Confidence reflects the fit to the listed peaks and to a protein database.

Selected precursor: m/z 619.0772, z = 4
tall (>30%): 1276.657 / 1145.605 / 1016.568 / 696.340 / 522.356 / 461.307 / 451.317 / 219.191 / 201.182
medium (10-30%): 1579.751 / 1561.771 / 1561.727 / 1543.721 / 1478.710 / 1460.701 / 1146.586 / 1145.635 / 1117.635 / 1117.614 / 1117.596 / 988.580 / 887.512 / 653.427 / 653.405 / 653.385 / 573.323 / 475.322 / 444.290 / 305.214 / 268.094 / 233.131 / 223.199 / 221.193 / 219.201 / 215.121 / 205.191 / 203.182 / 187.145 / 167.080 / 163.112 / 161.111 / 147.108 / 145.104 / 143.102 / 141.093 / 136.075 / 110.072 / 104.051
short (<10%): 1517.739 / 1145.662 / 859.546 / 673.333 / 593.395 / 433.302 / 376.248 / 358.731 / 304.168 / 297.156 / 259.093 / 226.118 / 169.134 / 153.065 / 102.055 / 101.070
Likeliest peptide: (itraq8)-RPVTEEEMN(deam)STLQMAK(itraq8) [high, 98%]
Mods: an iTRAQ 8-plex tag on the N-terminus, deamidation on N9 and an iTRAQ 8-plex tag on K16
Monoisotopic mass: 2472.2814 Da
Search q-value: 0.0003
Protein match: B3 domain-containing protein (Ahy_B06g086045, A0A444YWI1)
Explained peaks: y2 (522.36), y1 (451.32), b7 (1145.61), b6 (1016.57), b9++ (696.34), b1 (461.31), b8 (1276.66), b10-H2O (1460.70), b11-H2O (1561.73), intact tag (305.21), b5 (887.51), imm(M) (104.05), y3 (653.41), b10 (1478.71), a7 (1117.61), b11 (1579.75), EE internal (259.09), imm(E) (102.06), imm(Q) (101.07)

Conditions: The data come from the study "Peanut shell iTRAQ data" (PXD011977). Species of origin: Arachis hypogaea. The proteins were cleaved with trypsin. The measurements were made on TripleTOF 5600.